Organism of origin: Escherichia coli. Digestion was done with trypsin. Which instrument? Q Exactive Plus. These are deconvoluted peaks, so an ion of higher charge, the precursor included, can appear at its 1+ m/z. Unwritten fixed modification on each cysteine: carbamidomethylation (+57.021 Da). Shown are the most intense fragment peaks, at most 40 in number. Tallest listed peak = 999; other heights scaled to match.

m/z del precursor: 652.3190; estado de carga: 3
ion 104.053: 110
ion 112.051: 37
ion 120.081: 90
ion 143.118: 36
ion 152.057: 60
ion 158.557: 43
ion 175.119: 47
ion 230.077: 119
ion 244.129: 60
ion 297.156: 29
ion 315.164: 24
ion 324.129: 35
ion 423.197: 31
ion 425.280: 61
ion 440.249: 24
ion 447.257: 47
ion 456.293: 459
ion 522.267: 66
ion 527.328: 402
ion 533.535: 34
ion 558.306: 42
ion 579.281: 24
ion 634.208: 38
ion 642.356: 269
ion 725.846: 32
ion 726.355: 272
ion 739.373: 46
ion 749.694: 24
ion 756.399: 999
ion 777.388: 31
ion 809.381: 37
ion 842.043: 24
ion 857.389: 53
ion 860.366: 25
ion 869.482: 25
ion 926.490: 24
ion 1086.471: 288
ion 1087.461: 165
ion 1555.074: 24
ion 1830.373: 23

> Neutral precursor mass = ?
1953.935 Da. Working: subtract the proton mass 1.00728 from the m/z, then multiply by 3.

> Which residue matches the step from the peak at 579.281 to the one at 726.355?
The match is phenylalanine (F): gap 147.074, residue mass 147.068.

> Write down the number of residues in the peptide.
The peptide is 19 residues long.

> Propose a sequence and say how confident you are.
EGHVVGFMGDGINDAPALR
Estimated confidence: firm, 99%

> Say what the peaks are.
175.119 = y1+ +R; 456.293 = y4+ +PAL; 527.328 = y5+ +A; 642.356 = y6+ +D; 756.399 = y7+ +N; 869.482 = y8+ +I; 324.129 = b3+ +EGH; 423.197 = b4+ +V; 522.267 = b5+ +V; 579.281 = b6+ +G; 726.355 = b7+ +F; 857.389 = b8+ +M; 1086.471 = b11+ +GDG; 739.373 = y7-NH3+; 230.077 = internal-ND; 104.053 = imm M; 120.081 = imm F

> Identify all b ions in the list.
b3, b4, b5, b6, b7, b8 and b11.

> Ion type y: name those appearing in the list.
y1, y4, y5, y6, y7 and y8.